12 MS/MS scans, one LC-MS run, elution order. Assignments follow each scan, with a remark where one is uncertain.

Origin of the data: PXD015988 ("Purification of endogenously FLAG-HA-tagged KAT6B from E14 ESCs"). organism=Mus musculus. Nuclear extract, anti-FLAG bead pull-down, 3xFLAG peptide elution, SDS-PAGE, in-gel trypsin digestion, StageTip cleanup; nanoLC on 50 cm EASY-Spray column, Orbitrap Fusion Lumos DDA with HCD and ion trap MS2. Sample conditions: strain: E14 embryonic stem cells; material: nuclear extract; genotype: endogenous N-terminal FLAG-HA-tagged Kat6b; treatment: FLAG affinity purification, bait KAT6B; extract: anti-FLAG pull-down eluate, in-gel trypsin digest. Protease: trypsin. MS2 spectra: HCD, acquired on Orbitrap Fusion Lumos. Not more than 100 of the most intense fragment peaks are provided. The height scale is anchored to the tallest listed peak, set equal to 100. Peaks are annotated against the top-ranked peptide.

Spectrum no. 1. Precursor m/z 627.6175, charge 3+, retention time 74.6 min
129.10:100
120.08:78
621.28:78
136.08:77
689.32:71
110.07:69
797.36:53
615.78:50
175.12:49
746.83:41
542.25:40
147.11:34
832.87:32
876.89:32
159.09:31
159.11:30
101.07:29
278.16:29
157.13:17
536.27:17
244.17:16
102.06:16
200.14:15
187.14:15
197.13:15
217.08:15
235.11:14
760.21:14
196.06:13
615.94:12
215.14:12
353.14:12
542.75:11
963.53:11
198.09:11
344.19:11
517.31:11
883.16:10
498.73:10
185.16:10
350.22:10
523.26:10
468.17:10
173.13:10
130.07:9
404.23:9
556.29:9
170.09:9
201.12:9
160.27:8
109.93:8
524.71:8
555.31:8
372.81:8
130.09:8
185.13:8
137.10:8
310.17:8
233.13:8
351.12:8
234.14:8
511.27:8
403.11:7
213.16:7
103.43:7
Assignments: 175.12 y1 +R, 555.31 y4 +SHR, 278.16 y4^2+, 498.73 y7^2+ +YYD, 542.25 y8^2+ +S, 615.78 y9^2+ +F, 689.32 y10^2+ +F, 746.83 y11^2+ +D, 832.87 y13^2+ +AT, 198.09 b2-H2O, 101.07 a1, 621.28 prec-H2O^3+, 217.08 internal TD, 235.11 internal FS, 110.07 Imm-H, 120.08 Imm-F, 136.08 Imm-Y
Peptide call: QSATDFFSYYDSHRR as its M+1 isotope
Match probability: 98%
Next best: none in contention
Mods: none | Elemental formula: C83H114N24O27 | Monoisotopic mass: 1878.8285 Da | Explained intensity: 49% | Precursor neutral mass: 1879.831 Da (M+1 peak) | Order taken from the database: Q1-S2, A3-T4, Y9-D11, S12-R14

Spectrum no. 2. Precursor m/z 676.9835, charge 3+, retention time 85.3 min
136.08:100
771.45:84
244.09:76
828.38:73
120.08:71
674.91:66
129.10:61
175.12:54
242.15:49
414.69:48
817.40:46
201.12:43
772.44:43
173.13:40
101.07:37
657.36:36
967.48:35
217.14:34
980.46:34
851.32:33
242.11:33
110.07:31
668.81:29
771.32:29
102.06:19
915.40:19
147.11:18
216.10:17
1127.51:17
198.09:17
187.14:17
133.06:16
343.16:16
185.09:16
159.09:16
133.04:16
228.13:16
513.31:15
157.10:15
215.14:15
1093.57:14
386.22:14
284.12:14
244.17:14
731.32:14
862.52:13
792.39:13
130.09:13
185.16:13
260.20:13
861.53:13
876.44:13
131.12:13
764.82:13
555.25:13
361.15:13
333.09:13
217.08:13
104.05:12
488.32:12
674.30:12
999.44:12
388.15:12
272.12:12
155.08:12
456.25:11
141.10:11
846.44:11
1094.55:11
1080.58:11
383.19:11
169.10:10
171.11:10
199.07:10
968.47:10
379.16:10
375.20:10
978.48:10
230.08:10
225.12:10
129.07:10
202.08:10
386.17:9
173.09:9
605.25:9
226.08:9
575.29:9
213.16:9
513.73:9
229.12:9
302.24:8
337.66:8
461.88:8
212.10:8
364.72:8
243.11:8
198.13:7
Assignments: 175.12 y1 +R, 674.30 y5, 337.66 y5^2+, 731.32 y6 +G, 828.38 y7 +P, 414.69 y7^2+, 915.40 y8 +S, 244.09 b2 +DQ, 343.16 b3 +V, 456.25 b4 +L, 513.73 y9-NH3^2+, 226.08 b2-H2O, 967.48 b9-H2O, 968.47 b9-NH3, 216.10 a2, 101.07 Imm-Q, 133.04 Imm-C(cam)
Peptide call: DQVLDDVSIQSPGPNC(cam)QR as its M+1 isotope
Match probability: 85%
Next best: none in contention
Mods: carbamidomethylation on C16 | Elemental formula: C82H134N26O32S | Monoisotopic mass: 2026.9378 Da | Explained intensity: 22% | Precursor neutral mass: 2027.929 Da (M+1 peak) | Order taken from the database: D1-Q2, D5-Q10, P14-Q17

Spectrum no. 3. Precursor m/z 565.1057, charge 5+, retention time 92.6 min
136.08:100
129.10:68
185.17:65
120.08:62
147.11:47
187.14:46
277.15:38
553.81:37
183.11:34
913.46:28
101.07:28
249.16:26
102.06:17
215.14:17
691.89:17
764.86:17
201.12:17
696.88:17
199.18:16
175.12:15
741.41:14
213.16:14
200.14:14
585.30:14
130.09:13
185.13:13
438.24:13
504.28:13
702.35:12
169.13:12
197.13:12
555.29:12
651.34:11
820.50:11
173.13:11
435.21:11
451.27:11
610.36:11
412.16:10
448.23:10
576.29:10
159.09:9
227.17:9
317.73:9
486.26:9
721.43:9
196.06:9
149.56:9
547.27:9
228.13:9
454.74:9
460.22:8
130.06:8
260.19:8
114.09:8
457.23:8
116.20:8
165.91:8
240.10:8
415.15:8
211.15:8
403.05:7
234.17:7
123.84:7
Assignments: 175.12 y1 +R, 451.27 y3 +YL, 651.34 y5 +AE, 504.28 y8^2+ +LDK, 553.81 y9^2+ +V, 610.36 y10^2+ +I, 691.89 y11^2+ +Y, 741.41 y12^2+ +V, 228.13 b2 +QV, 555.29 b10^2+, 101.07 a1, 200.14 a2, 102.06 Imm-E, 136.08 Imm-Y
Peptide call: QVTSAEHLKDQTVYIVLDKAEYLR as its M+2 isotope
Match probability: 90%
Next best: none in contention
Mods: none | Elemental formula: C126H203N33O40 | Monoisotopic mass: 2818.4865 Da | Explained intensity: 27% | Precursor neutral mass: 2820.492 Da (M+2 peak) | Order taken from the database: Q1-V2, T3-D10, Q11-T12, L17-K19, A20-E21, Y22-L23

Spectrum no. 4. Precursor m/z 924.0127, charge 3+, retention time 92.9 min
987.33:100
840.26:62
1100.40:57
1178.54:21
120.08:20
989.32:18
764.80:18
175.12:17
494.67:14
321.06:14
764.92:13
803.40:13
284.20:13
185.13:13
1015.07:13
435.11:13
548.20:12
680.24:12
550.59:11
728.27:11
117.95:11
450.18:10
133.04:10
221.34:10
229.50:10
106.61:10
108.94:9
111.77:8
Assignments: 175.12 y1 +R, 450.18 y3 +C(cam)D, 680.24 y5 +DD, 840.26 y6 +C(cam), 987.33 y7 +F, 1100.40 y8 +L, 321.06 b2 +C(cam)C(cam), 435.11 b3 +N, 548.20 b4 +L, 133.04 a1, 120.08 Imm-F
Peptide call: C(cam)C(cam)NLC(cam)GTSENDDQLLFC(cam)DDC(cam)DR as its M+3 isotope
Match probability: 90%
Next best: none in contention
Mods: carbamidomethylation on C1, carbamidomethylation on C2, carbamidomethylation on C5, carbamidomethylation on C17 and carbamidomethylation on C20 | Elemental formula: C105H163N33O45S5 | Monoisotopic mass: 2766.0084 Da | Explained intensity: 60% | Precursor neutral mass: 2769.016 Da (M+3 peak) | Order taken from the database: C5-L14, C20-D21

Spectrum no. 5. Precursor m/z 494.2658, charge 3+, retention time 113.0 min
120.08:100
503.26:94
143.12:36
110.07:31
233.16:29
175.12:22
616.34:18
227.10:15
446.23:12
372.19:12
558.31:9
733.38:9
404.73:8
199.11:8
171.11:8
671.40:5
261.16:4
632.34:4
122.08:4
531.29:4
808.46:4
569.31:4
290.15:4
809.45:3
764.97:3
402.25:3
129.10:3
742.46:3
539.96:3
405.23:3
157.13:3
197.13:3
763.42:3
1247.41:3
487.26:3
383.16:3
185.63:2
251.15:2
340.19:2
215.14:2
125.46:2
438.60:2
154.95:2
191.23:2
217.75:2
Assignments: 175.12 y1 +R, 402.25 y3 +NL, 531.29 y4 +E, 632.34 y5 +T, 733.38 y6 +T, 261.16 b2 +LF, 487.26 b4 +PE, 233.16 a2, 340.19 internal PEL, 120.08 Imm-F
Peptide call: LFPELFTTENLR as its M+1 isotope
Match probability: 95%
Next best: none in contention
Mods: none | Elemental formula: C69H106N16O20 | Monoisotopic mass: 1478.7769 Da | Explained intensity: 36% | Precursor neutral mass: 1479.776 Da (M+1 peak) | Order taken from the database: L1-F2, P3-E4, L5-F6, N10-L11

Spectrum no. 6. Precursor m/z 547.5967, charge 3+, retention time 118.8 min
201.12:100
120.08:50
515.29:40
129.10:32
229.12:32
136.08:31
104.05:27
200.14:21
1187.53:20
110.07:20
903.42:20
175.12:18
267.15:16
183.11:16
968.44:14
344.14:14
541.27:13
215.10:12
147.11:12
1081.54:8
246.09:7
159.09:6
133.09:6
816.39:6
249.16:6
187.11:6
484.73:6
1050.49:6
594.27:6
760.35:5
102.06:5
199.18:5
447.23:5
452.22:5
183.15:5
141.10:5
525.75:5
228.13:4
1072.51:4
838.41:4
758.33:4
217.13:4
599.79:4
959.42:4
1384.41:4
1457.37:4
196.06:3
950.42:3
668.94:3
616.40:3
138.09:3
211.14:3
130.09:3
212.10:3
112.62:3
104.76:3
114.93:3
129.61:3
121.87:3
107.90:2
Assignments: 175.12 y1 +R, 515.29 y4 +PKD, 816.39 y6 +WD, 903.42 y7 +S, 452.22 y7^2+, 1050.49 y8 +F, 525.75 y8^2+, 229.12 b2 +DL, 344.14 b3 +D, 201.12 a2, 541.27 prec-H2O^3+, 187.11 internal DV-CO, 215.10 internal DV, 120.08 Imm-F, 159.09 Imm-W
Peptide call: DLDVFFSWDPKDR as its M+1 isotope
Match probability: 99%
Next best: none in contention
Mods: none | Elemental formula: C76H106N18O23 | Monoisotopic mass: 1638.7678 Da | Explained intensity: 48% | Precursor neutral mass: 1639.768 Da (M+1 peak) | Order taken from the database: D1-L2, V4-F5, W8-D9, P10-D12

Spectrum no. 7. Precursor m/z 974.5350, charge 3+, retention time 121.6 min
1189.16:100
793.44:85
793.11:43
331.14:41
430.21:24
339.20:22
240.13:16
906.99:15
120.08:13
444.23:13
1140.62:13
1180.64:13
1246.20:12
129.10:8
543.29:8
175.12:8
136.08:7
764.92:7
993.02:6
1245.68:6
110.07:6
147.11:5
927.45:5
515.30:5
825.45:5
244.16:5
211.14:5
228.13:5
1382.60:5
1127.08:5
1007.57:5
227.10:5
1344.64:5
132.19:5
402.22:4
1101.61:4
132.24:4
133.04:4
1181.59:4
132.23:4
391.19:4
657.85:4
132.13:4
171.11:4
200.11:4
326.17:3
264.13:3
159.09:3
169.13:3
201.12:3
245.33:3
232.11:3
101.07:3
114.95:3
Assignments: 175.12 y1 +R, 906.99 y16^2+, 993.02 y18^2+ +AT, 1140.62 y21^2+ +PVV, 1189.16 y22^2+ +P, 1245.68 y23^2+ +I, 171.11 b2 +VA, 331.14 b3 +C(cam), 430.21 b4 +V, 543.29 b5 +I, 1007.57 b19^2+, 1180.64 y22-NH3^2+, 402.22 a4, 515.30 a5, 201.12 internal SL, 211.14 internal IP, 444.23 internal AC(cam)VI, 133.04 Imm-C(cam), 136.08 Imm-Y, 159.09 Imm-W
Peptide call: VAC(cam)VIPPVVATPPSLWVARPPSLYSSR as its M+2 isotope
Match probability: 90%
Next best: none in contention
Mods: carbamidomethylation on C3 | Elemental formula: C135H215N35O35S | Monoisotopic mass: 2918.5841 Da | Explained intensity: 48% | Precursor neutral mass: 2920.583 Da (M+2 peak) | Order taken from the database: V1-A2, P7-V9, A10-T11, P12-R19, P20-S26

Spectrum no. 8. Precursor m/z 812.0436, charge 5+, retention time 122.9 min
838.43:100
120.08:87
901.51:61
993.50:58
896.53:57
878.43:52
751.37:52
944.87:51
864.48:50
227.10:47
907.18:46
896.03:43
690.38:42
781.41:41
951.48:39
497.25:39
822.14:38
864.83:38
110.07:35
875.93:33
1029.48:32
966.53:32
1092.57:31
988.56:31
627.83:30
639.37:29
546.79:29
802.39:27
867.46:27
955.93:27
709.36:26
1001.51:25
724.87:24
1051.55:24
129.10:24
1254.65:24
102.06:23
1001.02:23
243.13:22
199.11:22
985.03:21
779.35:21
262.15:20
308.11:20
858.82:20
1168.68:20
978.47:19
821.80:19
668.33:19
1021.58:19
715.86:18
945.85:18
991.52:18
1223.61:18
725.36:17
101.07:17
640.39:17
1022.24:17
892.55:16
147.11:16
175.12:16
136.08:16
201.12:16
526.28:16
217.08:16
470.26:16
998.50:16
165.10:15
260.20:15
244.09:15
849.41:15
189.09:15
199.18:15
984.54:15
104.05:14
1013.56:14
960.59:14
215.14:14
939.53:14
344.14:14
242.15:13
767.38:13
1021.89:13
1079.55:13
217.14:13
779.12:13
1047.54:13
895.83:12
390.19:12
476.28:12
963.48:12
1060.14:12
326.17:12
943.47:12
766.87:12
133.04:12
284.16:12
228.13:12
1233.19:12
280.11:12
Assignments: 175.12 y1 +R, 896.03 y16^2+, 640.39 y17^3+ +K, 1060.14 y19^2+ +SI, 821.80 y22^3+ +ENT, 907.18 y24^3+ +QQ, 944.87 y25^3+ +I, 988.56 y26^3+ +M, 1021.58 y27^3+ +V, 751.37 b8, 993.50 b10 +IE, 497.25 b10^2+, 1092.57 b11 +V, 546.79 b11^2+, 1223.61 b12 +M, 129.10 a2, 242.15 internal GAI, 101.07 Imm-Q, 102.06 Imm-E, 104.05 Imm-M, 110.07 Imm-H, 822.14 y22^3+ 13C, 896.53 y16^2+ 13C
Peptide call: VGHLSEGAIEVMIQQENTSIKPILQVINIRPISTGNR as its M+1 isotope
Match probability: 50%
Next best: VGHLSEGAIEVMIQQEN(deam)TSIKPILQVINIRPISTGNR (prob. 10%); VGHLSEGAIEVMIQQ(deam)ENTSIKPILQVINIRPISTGNR (prob. 10%); VGHLSEGAIEVMIQ(deam)QENTSIKPILQVINIRPISTGNR (prob. 10%)
Precursor neutral mass: 4055.182 Da (M+1 peak)

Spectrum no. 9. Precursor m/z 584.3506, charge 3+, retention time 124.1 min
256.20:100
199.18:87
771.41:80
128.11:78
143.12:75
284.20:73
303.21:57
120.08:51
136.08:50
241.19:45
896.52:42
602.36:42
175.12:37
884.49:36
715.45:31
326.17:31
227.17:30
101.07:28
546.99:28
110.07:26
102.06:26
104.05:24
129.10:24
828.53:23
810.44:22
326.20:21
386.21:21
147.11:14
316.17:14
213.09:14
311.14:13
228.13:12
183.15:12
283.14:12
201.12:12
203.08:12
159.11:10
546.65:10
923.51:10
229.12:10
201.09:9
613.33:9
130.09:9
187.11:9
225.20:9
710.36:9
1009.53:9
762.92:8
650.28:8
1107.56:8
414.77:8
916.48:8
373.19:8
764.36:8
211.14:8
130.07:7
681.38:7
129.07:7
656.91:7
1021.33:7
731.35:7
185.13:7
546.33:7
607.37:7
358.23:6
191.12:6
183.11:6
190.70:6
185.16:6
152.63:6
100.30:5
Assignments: 175.12 y1 +R, 303.21 y2 +K, 602.36 y5 +ALN(deam), 715.45 y6 +L, 358.23 y6^2+, 828.53 y7 +L, 414.77 y7^2+, 607.37 y11^2+, 656.91 y12^2+ +V, 211.14 b2 +LP, 326.17 b3 +D, 810.44 b8, 923.51 b9 +I, 183.15 a2
Peptide call: LPDLVNSAILLALN(deam)KR
Match probability: 98%
Next best: none in contention
Mods: deamidation on N14 | Elemental formula: C79H139N21O23 | Monoisotopic mass: 1750.0353 Da | Explained intensity: 19% | Precursor neutral mass: 1750.030 Da | Order taken from the database: L1-P2, N6-A8, A12-N14

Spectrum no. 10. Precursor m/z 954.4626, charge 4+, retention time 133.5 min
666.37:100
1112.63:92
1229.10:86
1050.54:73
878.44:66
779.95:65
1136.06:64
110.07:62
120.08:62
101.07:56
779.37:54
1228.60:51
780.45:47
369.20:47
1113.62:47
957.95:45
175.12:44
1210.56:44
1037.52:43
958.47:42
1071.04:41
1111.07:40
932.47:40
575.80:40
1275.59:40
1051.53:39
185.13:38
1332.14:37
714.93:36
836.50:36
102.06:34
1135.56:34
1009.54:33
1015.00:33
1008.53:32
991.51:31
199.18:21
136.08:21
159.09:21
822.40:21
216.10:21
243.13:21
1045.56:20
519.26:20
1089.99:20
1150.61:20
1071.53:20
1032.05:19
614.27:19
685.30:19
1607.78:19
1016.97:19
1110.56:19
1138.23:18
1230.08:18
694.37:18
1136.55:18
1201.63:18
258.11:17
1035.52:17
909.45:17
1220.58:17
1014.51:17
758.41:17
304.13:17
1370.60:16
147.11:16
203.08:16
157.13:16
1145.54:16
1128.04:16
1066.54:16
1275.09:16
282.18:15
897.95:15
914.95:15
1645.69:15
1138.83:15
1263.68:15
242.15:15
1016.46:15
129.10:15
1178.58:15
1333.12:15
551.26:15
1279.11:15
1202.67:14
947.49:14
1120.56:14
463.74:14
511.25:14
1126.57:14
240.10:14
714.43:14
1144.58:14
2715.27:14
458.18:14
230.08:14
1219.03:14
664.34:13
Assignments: 175.12 y1 +R, 369.20 y3 +GH, 666.37 y6 +PTV, 1050.54 y10, 1210.56 y11 +C(cam), 1370.60 y12 +C(cam), 1645.69 y14 +FQ, 1016.46 y17^2+ +SWL, 1089.99 y18^2+ +F, 1219.03 y20^2+ +EQ(deam), 1275.59 y21^2+ +L, 1332.14 y22^2+ +L, 1145.54 y29^3+, 242.15 b2 +LQ, 694.37 b6, 909.45 b8 +QS, 1037.52 b9 +Q, 519.26 b9^2+, 1150.61 b10 +I, 575.80 b10^2+, 1263.68 b11 +L, 101.07 Imm-Q, 102.06 Imm-E, 110.07 Imm-H, 120.08 Imm-F, 159.09 Imm-W
Peptide call: LQHLAMQSQILLEQ(deam)FSWLFQC(cam)C(cam)PSAEPTVGHR as its M+2 isotope
Match probability: 85%
Next best: none in contention
Mods: deamidation on Q14, carbamidomethylation on C21 and carbamidomethylation on C22 | Elemental formula: C169H258N46O49S3 | Monoisotopic mass: 3811.8273 Da | Explained intensity: 32% | Precursor neutral mass: 3813.821 Da (M+2 peak) | Order taken from the database: L1-Q2, L4-M6, Q7-S8, E13-Q14, S16-L18, F19-Q20, P23-E26, P27-V29, G30-H31

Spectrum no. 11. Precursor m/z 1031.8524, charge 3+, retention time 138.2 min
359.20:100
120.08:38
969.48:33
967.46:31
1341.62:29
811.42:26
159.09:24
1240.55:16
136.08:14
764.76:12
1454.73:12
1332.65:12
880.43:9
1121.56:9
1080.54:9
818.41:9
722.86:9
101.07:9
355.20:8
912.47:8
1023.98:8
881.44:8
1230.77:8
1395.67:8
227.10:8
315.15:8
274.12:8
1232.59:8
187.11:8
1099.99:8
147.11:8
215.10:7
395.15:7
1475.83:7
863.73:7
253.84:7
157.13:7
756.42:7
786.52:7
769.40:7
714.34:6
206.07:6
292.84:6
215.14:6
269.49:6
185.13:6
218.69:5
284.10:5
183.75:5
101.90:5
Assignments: 147.11 y1 +K, 811.42 y7, 912.47 y8 +T, 1332.65 y12, 1454.73 y28^2+, 185.13 b2 +AI, 355.20 b4-H2O, 157.13 a2, 120.08 Imm-F, 136.08 Imm-Y
Peptide call: AISTPENSISDVTFAAGVSYIGTPATFFTK as its M+1 isotope
Match probability: 55%
Next best: none in contention
Precursor neutral mass: 3092.535 Da (M+1 peak)

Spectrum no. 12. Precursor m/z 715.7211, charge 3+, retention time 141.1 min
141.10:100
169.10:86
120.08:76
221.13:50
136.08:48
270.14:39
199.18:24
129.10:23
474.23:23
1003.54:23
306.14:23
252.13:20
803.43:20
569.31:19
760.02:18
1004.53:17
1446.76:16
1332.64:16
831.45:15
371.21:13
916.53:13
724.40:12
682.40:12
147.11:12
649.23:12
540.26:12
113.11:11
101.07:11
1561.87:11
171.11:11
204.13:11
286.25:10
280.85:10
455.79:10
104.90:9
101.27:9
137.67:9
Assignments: 147.11 y1 +K, 204.13 y2 +G, 803.43 y7, 916.53 y8 +L, 169.10 b2 +(+26)-AA, 270.14 b3 +T, 474.23 b5 +FG, 129.10 y1-H2O, 252.13 b3-H2O, 569.31 b6-H2O, 682.40 b7-H2O, 141.10 a2, 171.11 internal GL, 306.14 internal TFG, 120.08 Imm-F
Peptide call: (+26)-AATFGLILDDVSLTHLTFGK
Match probability: 35%
Next best: none in contention
Precursor neutral mass: 2144.141 Da